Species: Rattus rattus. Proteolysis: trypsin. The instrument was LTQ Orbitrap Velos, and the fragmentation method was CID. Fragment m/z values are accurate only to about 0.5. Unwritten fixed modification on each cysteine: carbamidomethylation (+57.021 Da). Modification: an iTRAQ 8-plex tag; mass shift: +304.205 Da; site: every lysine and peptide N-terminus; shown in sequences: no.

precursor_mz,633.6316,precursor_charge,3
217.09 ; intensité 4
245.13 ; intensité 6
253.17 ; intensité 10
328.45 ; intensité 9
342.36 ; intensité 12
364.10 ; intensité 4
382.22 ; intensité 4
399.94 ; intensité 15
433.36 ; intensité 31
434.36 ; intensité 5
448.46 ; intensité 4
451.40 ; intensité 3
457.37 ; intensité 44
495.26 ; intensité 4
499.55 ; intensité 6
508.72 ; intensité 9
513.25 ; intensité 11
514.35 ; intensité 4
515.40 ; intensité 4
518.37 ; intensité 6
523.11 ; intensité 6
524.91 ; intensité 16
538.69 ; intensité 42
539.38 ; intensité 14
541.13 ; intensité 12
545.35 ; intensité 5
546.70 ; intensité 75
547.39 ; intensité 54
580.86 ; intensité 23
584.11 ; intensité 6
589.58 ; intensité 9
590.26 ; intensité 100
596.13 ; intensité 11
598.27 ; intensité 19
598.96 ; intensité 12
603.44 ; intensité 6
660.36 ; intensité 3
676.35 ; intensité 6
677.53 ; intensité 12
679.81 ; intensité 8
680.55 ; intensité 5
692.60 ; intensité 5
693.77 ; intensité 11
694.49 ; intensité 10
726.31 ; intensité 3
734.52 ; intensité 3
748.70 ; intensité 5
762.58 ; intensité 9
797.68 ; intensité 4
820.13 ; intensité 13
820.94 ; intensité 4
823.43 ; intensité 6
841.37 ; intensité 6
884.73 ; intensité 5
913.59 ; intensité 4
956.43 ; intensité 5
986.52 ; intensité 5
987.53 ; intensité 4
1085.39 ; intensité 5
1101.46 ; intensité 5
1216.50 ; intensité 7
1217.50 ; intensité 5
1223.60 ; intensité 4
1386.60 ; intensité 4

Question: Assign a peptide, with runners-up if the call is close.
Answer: {"QLHDDYFYHDEL": 0.99}

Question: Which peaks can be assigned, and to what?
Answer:
| m/z | ion |
|---|---|
| 342.36 | b3++ |
| 399.94 | b4++ |
| 433.36 | b1 |
| 434.36 | b1 iso1 |
| 457.37 | b5++ |
| 495.26 | y4-H2O |
| 508.72 | b9+++ |
| 513.25 | y4 |
| 514.35 | y4 iso1 |
| 518.37 | a2 |
| 538.69 | b6++ |
| 546.70 | b2 |
| 547.39 | b10+++ |
| 590.26 | b11+++ |
| 603.44 | b7-H2O++ |
| 676.35 | y5 |
| 677.53 | y10++ |
| 693.77 | b8++ |
| 762.58 | b9++ |
| 820.13 | b10++ |
| 823.43 | y6 |
| 884.73 | b11++ |
| 913.59 | b5 |
| 986.52 | y7 |
| 1101.46 | y8 |
| 1216.50 | y9 |
| 1217.50 | y9 iso1 |
| 1223.60 | b7 |
| 1386.60 | b8 |

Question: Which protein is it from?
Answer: Reticulocalbin-2 (Rcn2, Q62703, Rattus norvegicus), residues 309 to 320.

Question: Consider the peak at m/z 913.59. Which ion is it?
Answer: The peak at m/z 913.59 is the ion b5, which here means the first 5 residues (QLHDD), charge 1+.

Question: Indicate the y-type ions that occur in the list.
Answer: y4, y5, y6, y7, y8, y9 and y10.